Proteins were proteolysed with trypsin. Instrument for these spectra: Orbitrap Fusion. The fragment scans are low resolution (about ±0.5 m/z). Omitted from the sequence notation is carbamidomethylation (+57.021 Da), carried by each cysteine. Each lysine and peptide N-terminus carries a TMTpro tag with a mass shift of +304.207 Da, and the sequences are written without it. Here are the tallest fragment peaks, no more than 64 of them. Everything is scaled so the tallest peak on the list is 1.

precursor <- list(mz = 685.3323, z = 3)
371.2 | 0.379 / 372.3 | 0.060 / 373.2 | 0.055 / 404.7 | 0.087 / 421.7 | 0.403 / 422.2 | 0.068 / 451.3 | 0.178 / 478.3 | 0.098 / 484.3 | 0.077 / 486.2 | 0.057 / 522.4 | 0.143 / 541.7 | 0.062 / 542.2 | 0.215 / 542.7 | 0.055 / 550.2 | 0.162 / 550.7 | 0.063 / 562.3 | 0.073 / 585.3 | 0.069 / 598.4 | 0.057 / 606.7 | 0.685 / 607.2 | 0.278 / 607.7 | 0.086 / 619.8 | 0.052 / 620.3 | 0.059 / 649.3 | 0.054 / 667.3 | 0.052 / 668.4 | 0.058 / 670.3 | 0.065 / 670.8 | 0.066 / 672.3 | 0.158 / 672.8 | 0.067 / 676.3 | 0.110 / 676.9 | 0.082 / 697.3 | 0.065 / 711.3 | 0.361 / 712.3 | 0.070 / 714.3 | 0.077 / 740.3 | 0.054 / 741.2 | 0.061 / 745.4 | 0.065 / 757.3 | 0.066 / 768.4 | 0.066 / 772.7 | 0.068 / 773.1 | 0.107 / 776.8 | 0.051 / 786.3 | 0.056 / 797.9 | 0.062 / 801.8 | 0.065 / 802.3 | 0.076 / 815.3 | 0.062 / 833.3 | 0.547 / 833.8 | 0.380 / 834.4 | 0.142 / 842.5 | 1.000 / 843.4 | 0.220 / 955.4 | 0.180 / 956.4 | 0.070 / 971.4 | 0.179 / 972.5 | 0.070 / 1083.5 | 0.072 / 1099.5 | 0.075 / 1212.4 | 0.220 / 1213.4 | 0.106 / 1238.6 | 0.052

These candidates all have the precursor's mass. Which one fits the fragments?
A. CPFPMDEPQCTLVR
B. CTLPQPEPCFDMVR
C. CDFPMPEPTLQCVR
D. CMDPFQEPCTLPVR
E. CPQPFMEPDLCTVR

Best fit: D
Matched b and y ions per candidate: 3 for A, 2 for B, 5 for C, 16 for D and 1 for E.

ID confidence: almost certain, 99%
Ions assigned:
m/z 842.5: y7 or b11 2+
m/z 606.7: b7 2+
m/z 833.3: b11-H2O 2+
m/z 421.7: y7 2+
m/z 371.2: y3
m/z 711.3: b3
m/z 1212.4: b7
m/z 542.2: b6 2+ or y9-NH3 2+
m/z 955.4: b5
m/z 971.4: y8
m/z 550.2: y9 2+
m/z 672.3: y11 2+
m/z 1213.4: b7 M+1
m/z 404.7: b4 2+
m/z 484.3: y4
m/z 1099.5: y9
m/z 1083.5: b6
m/z 712.3: b3 M+1
m/z 972.5: y8 M+1
m/z 956.4: b5 M+1
m/z 585.3: y5
m/z 745.4: y6
m/z 372.3: y3 M+1
m/z 486.2: y8 2+
m/z 776.8: b10-H2O 2+